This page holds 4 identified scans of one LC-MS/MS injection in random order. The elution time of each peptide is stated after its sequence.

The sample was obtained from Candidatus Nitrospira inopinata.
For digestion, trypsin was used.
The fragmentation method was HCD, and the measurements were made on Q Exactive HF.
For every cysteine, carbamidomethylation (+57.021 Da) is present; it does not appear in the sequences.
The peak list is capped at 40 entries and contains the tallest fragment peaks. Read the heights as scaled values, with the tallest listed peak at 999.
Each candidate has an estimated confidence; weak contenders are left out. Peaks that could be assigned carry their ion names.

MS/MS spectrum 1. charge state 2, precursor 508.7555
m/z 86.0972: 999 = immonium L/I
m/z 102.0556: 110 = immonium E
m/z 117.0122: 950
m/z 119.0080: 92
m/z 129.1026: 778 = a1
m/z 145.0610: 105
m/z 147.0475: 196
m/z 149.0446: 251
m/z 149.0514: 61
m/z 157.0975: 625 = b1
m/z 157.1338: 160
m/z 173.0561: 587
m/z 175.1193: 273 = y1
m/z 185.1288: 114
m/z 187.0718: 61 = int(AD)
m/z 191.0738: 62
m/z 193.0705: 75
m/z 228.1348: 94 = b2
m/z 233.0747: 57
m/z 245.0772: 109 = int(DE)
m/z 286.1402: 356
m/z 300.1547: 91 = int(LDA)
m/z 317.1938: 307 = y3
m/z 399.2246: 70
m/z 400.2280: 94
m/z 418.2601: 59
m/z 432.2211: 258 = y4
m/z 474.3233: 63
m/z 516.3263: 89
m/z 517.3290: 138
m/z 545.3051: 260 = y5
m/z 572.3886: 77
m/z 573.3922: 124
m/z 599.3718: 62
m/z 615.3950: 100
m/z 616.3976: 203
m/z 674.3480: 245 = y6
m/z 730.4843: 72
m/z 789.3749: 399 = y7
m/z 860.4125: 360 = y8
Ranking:
- [+43.0058]-LADELDAAR | 85%
- other | 15%
RT (min): 45.7

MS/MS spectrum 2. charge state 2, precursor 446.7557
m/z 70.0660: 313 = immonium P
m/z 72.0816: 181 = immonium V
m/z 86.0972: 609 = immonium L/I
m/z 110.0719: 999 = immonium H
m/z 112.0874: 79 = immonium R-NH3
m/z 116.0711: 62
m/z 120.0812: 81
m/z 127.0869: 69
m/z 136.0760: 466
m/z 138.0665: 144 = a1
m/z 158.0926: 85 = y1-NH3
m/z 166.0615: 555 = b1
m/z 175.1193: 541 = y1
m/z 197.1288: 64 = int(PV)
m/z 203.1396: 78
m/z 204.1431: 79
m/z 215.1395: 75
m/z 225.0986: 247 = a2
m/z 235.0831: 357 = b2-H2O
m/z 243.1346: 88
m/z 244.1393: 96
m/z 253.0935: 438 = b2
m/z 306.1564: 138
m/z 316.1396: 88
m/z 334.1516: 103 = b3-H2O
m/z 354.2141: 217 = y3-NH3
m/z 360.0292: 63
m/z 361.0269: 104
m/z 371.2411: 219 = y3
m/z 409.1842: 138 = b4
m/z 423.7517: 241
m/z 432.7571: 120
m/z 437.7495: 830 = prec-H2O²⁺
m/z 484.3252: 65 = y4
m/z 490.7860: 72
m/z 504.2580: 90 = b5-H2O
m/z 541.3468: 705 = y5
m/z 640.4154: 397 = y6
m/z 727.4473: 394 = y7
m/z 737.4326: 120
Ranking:
- [+27.9949]-HSVGLPVR | 90%
RT (min): 21.0

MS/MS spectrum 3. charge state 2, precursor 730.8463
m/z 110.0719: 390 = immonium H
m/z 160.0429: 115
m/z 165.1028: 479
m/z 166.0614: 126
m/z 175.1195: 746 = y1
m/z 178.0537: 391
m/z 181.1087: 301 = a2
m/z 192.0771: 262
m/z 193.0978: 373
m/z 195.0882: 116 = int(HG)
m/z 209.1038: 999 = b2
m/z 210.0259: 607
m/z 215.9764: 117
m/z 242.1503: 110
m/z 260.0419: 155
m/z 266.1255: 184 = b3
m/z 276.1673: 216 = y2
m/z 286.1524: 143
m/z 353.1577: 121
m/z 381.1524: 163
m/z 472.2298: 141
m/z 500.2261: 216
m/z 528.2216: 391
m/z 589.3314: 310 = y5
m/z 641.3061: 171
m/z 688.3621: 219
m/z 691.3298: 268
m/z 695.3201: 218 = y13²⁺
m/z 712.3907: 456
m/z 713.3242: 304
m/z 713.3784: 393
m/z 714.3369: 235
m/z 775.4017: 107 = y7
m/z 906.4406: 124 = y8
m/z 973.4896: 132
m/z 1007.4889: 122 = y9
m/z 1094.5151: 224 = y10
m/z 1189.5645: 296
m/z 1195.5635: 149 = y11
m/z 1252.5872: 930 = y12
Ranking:
- AHGTSTMADAIETR | 99%
RT (min): 17.3

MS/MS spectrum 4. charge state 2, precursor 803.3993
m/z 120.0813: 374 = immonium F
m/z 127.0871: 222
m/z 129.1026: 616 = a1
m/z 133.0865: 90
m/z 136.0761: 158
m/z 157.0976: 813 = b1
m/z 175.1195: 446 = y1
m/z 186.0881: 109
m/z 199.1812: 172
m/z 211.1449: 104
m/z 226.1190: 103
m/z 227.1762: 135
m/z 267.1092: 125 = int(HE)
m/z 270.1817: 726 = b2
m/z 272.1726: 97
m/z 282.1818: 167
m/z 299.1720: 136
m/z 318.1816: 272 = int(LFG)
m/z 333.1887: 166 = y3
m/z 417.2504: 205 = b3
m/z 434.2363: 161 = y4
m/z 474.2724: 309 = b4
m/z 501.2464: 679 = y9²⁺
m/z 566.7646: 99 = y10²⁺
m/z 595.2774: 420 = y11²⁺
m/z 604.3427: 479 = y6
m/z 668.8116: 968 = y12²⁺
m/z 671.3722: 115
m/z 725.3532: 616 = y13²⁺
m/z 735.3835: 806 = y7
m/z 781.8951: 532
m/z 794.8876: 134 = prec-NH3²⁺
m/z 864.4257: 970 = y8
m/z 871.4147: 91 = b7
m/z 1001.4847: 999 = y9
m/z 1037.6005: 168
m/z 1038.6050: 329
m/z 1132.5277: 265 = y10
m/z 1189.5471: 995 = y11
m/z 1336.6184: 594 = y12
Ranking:
- [+43.0058]-ILFGMHEMGLTSAR | 90%
RT (min): 61.1